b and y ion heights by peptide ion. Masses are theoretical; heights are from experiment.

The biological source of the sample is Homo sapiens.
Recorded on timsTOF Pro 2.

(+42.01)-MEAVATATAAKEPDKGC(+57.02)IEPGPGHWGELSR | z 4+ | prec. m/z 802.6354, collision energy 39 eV
303.10(64) b2
374.14(45) b3
473.21(30) b4
561.30(66) y5
596.80(93) y11 2+
661.32(36) y12 2+
747.38(34) y6
888.41(76) b9
996.47(50) y18 2+
1060.99(84) y19 2+
1095.53(53) y10
1162.55(100) b23 2+
1192.59(38) y11

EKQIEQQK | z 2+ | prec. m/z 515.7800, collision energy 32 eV
258.14(92) b2
275.17(50) y2
386.20(100) b3
403.23(53) y3
532.27(58) y4
628.33(43) b5
645.36(84) y5
756.39(32) b6
773.42(36) y6
884.45(25) b7

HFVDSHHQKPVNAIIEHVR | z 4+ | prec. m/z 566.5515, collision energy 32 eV
274.19(15) y2
285.13(38) b2
384.20(19) b3
411.25(14) y3
419.25(27) y7 2+
430.69(14) b7 2+
476.27(12) y8 2+
494.72(6) b8 2+
499.23(18) b4
540.29(100) y4
558.77(20) b9 2+
574.33(16) y10 2+
586.26(16) b5
607.30(16) b10 2+
638.38(17) y11 2+
653.37(99) y5
656.83(15) b11 2+
702.41(17) y12 2+
713.85(19) b12 2+
723.32(12) b6
749.37(21) b13 2+
766.46(41) y6
770.94(20) y13 2+
805.91(13) b14 2+
837.49(18) y7
839.47(16) y14 2+
860.38(16) b7
951.54(10) y8
988.44(11) b8
1050.61(23) y9
1063.57(9) y18 2+
1116.53(4) b9
1147.66(11) y10
1213.59(19) b10
1275.75(9) y11

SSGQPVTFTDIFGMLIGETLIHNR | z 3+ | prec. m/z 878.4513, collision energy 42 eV
360.15(100) b4
426.22(42) y3
457.20(30) b5
539.30(27) y4
556.27(28) b6
583.34(22) y10 2+
652.39(5) y5
657.32(35) b7
677.37(38) y12 2+
753.44(57) y6
807.45(20) y14 2+
864.96(27) y15 2+
882.48(23) y7
915.48(48) y16 2+
939.50(54) y8
989.02(29) y17 2+
1020.46(23) b10
1039.54(91) y18 2+
1052.58(24) y9
1089.07(47) y19 2+
1137.60(51) y20 2+
1165.67(32) y10
1296.71(41) y11
1353.73(19) y12
1500.80(25) y13

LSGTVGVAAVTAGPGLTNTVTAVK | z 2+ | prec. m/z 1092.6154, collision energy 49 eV
418.27(100) y4
458.26(53) b5
515.28(37) b6
614.35(85) b7
618.38(44) y6
685.39(56) b8
756.43(65) b9
833.47(44) y8
855.49(81) b10
956.54(67) b11
1003.58(44) y10
1027.58(52) b12
1084.60(71) b13
1100.63(97) y11
1157.65(94) y12
1228.69(55) y13
1329.74(98) y14
1428.81(18) y15
1499.84(47) y16

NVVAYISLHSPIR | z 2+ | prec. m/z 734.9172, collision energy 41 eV
214.12(37) b2
313.19(69) b3
384.22(68) b4
385.26(21) y3
472.29(67) y4
547.29(23) b5
609.35(35) y5
660.37(47) b6
722.43(65) y6
747.40(25) b7
809.46(76) y7
860.49(33) b8
922.55(54) y8
997.55(15) b9
1084.58(19) b10
1085.61(100) y9
1156.65(54) y10
1255.72(39) y11

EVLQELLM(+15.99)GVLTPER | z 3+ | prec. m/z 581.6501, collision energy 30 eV
304.16(11) y2
401.21(100) y3
516.28(90) y9 2+
572.82(11) y10 2+
615.35(85) y5
757.92(76) y13 2+
1128.60(91) b10
1241.68(41) b11

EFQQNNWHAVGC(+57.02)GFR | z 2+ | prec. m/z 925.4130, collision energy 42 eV
533.24(38) b4
539.24(6) y4
596.26(62) y5
695.33(100) y6
761.32(27) b6
766.37(49) y7
903.43(40) y8
947.40(49) b7
1084.46(39) b8
1089.50(48) y9
1254.57(28) b10
1445.65(52) y12

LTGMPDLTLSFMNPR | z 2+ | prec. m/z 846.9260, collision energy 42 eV
272.16(61) b3
272.17(28) y2
386.21(20) y3
403.20(66) b4
517.26(55) y4
615.28(35) b6
664.32(22) y5
728.36(37) b7
751.36(48) y6
864.44(38) y7
942.50(20) b9
965.49(100) y8
1078.57(33) y9
1290.65(36) y11
1421.68(35) b13
1478.71(44) y13
1518.73(38) b14

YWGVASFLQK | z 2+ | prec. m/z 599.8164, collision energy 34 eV
350.15(100) b2
388.26(24) y3
407.17(40) b3
506.24(37) b4
535.32(60) y4
577.28(40) b5
622.36(41) y5
693.39(66) y6
792.46(35) y7
849.48(18) y8
1035.56(42) y9

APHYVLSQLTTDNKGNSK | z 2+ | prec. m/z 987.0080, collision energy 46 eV
405.21(80) y4
568.29(85) b5
647.35(100) y6
1205.61(25) y11
1326.67(13) b12
1405.73(72) y13

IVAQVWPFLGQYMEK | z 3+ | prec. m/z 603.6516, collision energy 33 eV
213.16(45) b2
284.20(78) b3
407.20(52) y3
412.26(46) b4
434.72(11) y7 2+
511.32(16) b5
556.78(28) y9 2+
570.26(41) y4
649.82(39) y10 2+
697.40(82) b6
698.32(52) y5
755.34(100) y6
794.46(26) b7
868.42(49) y7
941.52(16) b8
1015.49(39) y8
1112.54(37) y9
1298.62(20) y10